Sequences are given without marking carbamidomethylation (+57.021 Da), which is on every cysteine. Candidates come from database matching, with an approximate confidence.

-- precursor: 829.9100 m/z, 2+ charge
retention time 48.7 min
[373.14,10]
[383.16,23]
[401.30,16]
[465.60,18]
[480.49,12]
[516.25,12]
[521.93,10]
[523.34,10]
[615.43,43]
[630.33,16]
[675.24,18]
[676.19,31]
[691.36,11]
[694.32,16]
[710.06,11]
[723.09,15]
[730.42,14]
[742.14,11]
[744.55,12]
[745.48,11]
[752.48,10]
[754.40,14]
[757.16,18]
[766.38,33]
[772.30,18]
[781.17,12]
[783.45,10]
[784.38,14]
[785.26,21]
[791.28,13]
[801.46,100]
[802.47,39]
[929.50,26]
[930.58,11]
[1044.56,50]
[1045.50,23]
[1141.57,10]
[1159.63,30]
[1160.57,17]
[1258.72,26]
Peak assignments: 516.25 y4, 615.43 y5 +V, 744.55 y6 +E, 801.46 y7 +G, 929.50 y8 +K, 465.60 y8 2+, 1159.63 y10 +DD, 1258.72 y11 +V, 723.09 y12 2+ +W, 766.38 y13 2+ +S, 730.42 b6, 783.45 y7-H2O, 383.16 b3-H2O, 401.30 b3 or y7 2+, 1044.56 y9 or b9, 802.47 y7 iso1, 930.58 y8 iso1, 1160.57 y10 iso1
Best match: [Formyl]-VSWVDDKGEVQVNR (confidence 0.90)
Formula: C71H111N21O25; Theoretical neutral mass: 1657.8060 Da; Mass error: -0.3 ppm; Intensity explained: 61%; Backbone bonds with an ion: 9 of 13; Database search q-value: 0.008

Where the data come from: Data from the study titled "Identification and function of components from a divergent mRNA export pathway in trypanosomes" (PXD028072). Species of origin: Trypanosoma cruzi Dm28c. Sample conditions: strain: Dm28c; genotype: wild type. Enzymatic digestion was performed using trypsin. Spectrometer: LTQ Orbitrap XL ETD. Fragments were measured at unit resolution, so match them within 0.5 m/z.